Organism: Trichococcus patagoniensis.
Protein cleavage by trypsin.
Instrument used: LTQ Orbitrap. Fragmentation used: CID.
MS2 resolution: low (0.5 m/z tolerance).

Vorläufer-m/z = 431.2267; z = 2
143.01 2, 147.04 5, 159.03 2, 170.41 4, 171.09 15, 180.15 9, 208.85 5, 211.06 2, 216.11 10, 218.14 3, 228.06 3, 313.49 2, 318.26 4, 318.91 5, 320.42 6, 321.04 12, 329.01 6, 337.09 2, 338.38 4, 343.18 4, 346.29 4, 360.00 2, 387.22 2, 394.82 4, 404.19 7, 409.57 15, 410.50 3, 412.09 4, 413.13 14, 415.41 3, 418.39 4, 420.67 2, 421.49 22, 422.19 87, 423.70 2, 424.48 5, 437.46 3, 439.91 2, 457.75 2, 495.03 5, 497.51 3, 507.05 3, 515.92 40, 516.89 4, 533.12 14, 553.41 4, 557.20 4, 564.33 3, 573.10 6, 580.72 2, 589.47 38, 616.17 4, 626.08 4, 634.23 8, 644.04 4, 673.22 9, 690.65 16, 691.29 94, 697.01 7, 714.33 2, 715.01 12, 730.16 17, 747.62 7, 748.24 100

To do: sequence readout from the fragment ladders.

Precursor m/z 431.2267 at 2+ works out to 860.439 Da neutral mass.

y series, read from the C-terminus, starting from water plus a proton (19.018):
y1 147.04: +128.02 = K/Q
y2 218.14: +71.10 = A
y3 404.19: +186.05 = W
y4 533.12: +128.93 = E
y5 634.23: +101.11 = T
y6 691.29: +57.06 = G
y7 748.24: +56.95 = G
Subtract the last y ion from the whole peptide (MH+): 113.21 = L/I

b ladder, read from the N-terminal end, beginning with a proton (1.007):
b2 171.09: +170.08 = a gap (could be A + V, or G + L/I, in either order)
b3 228.06: +56.97 = G
b4 329.01: +100.95 = T

The match is LGGTEWAK (calculated mass 860.439 Da). The mass differences alone cannot distinguish L from I or K from Q.

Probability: 0.99
Assignments: 143.01 [a2], 147.04 [y1], 159.03 [imm W], 171.09 [b2], 218.14 [y2], 228.06 [b3], 329.01 [b4], 387.22 [y3-17], 404.19 [y3], 422.19 [precursor-18^2], 533.12 [y4], 634.23 [y5], 673.22 [y6-18], 691.29 [y6], 748.24 [y7]